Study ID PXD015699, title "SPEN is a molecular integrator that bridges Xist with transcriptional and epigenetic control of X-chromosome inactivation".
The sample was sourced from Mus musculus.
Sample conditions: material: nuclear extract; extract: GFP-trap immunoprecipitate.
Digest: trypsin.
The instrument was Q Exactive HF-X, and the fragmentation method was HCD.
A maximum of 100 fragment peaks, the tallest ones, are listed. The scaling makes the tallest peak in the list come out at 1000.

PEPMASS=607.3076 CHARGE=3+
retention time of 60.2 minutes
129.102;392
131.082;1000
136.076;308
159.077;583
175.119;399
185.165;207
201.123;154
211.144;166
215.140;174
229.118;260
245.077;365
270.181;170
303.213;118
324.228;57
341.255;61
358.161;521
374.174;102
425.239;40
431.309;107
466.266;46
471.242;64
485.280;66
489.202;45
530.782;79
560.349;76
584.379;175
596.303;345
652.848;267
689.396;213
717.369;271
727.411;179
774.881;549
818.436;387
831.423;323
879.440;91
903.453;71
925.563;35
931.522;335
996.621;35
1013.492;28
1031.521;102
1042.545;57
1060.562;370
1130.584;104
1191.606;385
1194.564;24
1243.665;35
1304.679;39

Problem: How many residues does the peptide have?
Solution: Its length is 15 residues.

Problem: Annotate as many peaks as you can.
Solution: 175.119 is y1; 303.213 is y2; 431.309 is y3; 560.349 is y4; 689.396 is y5; 818.436 is y6; 931.522 is y7; 466.266 is y7^2+; 1060.562 is y8; 530.782 is y8^2+; 1191.606 is y9; 596.303 is y9^2+; 1304.679 is y10; 652.848 is y10^2+; 717.369 is y11^2+; 774.881 is y12^2+; 831.423 is y13^2+; 159.077 is b2; 1042.545 is y8-H2O; 131.082 is a2; 201.123 is LD-CO internal; 229.118 is LD internal; 245.077 is DE internal; 358.161 is LDE internal; 374.174 is EIM internal; 471.242 is LDEI internal; 489.202 is DEIM internal

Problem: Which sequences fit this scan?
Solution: SALDEIMELEEEKKR
Confidence: almost certain

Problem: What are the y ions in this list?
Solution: y1, y2, y3, y4, y5, y6, y7, y8, y9, y10, y11, y12 and y13.